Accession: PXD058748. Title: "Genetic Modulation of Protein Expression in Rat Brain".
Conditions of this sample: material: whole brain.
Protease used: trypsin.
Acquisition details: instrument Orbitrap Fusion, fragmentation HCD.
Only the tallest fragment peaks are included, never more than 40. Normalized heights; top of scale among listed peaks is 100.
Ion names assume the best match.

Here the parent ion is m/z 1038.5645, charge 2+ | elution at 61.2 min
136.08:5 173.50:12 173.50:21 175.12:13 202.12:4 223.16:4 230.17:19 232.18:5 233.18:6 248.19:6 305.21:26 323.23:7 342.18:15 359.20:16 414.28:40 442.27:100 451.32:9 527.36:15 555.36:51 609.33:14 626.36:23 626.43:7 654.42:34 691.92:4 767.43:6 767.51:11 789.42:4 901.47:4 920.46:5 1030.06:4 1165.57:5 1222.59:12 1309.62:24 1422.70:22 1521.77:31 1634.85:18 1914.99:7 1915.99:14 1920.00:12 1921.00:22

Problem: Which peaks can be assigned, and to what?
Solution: 175.12 y1 +R; 359.20 y3 +PS; 626.36 y6 +PGL; 789.42 y7 +Y; 920.46 y8 +M; 1165.57 y11 +GST; 1222.59 y12 +G; 1309.62 y13 +S; 1422.70 y14 +L; 1521.77 y15 +V; 1634.85 y16 +I; 442.27 b1 +(+304.21)-H; 555.36 b2 +I; 654.42 b3 +V; 767.51 b4 +L; 342.18 y3-NH3; 609.33 y6-NH3; 414.28 a1; 527.36 a2; 626.43 a3; 136.08 immonium Y; 305.21 tag ion

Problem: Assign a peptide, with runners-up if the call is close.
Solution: (+304.21)-HIVLSGGSTMYPGLPSR (99%)